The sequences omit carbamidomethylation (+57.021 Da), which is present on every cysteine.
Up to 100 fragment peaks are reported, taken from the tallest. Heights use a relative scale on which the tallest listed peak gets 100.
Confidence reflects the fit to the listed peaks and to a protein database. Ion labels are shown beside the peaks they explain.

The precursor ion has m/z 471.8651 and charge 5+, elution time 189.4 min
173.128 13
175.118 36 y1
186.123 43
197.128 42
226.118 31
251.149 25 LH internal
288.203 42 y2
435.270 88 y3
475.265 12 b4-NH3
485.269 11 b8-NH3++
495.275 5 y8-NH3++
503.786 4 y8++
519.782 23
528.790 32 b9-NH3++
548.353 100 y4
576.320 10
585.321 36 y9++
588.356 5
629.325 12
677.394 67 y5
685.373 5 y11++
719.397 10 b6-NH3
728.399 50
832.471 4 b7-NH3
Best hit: QLLHLMIHSLYSNKEIFLR - 0.90
Molecular formula: C109H175N29O27S
Calculated monoisotopic mass: 2354.2933 Da
Mass error: -1.8 ppm
Matched intensity: 68%
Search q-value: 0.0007
Observed mass: 2354.289 Da
Stretches of unproven order: Q1-H8, S9-L10, S12-K14

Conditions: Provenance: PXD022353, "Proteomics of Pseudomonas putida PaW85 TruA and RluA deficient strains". The biological source of the sample is Pseudomonas putida KT2440. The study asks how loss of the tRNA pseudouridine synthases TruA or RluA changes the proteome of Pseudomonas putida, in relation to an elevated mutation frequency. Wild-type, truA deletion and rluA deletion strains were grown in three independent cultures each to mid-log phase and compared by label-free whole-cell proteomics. Sample details: strain: PaW85 (KT2440 isogenic); material: whole cells; genotype: wild type; medium: M9 glucose + casamino acids; time: mid-log phase. The peptides come from proteins digested with trypsin. Spectrometer: LTQ Orbitrap XL.